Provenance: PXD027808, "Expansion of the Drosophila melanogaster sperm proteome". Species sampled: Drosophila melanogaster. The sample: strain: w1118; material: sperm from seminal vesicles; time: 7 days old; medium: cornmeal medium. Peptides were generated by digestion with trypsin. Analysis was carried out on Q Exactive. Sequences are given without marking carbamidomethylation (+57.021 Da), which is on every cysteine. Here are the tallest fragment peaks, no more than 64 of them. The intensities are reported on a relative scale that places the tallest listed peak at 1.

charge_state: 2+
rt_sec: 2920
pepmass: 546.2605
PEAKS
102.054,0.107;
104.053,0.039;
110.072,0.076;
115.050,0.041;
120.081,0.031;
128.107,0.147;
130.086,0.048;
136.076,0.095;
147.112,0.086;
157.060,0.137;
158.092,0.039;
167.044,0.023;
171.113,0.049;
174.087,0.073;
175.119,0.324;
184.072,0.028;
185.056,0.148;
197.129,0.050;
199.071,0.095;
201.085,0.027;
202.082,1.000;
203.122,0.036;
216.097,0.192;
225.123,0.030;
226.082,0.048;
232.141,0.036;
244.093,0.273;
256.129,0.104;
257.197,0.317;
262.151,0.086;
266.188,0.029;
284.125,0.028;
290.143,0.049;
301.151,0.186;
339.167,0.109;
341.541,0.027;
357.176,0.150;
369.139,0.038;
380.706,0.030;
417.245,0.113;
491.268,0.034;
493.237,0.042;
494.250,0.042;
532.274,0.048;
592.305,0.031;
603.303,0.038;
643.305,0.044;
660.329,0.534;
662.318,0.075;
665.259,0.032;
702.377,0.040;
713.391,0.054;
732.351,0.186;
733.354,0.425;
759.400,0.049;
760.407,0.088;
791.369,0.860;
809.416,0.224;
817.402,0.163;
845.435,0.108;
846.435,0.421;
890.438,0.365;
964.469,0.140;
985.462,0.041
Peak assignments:
102.054: imm(E)
104.053: imm(M)
158.092: y(1)-NH3
174.087: a(2)
175.119: y(1)
184.072: b(2)-H2O
185.056: b(2)-NH3
202.082: b(2)
284.125: b(3)-NH3
301.151: b(3)
417.245: y(3)
643.305: y(5)-NH3
660.329: y(5)
791.369: y(6)
890.438: y(7)
Assignment: SNVMNELER [99%]
Theoretical neutral mass: 1090.5077 Da
Share of listed intensity explained: 45%
Bond coverage: 5 of 8
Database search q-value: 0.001
Order taken from the database: S1-N2, N5-E6, L7-E8
Likely co-fragmented peptide: NEIAEIEDR (2+), giving b(2) 244.093, y(2) 290.143, b(3) 357.176, y(4) 532.274, y(6) 732.351, y(7) 845.435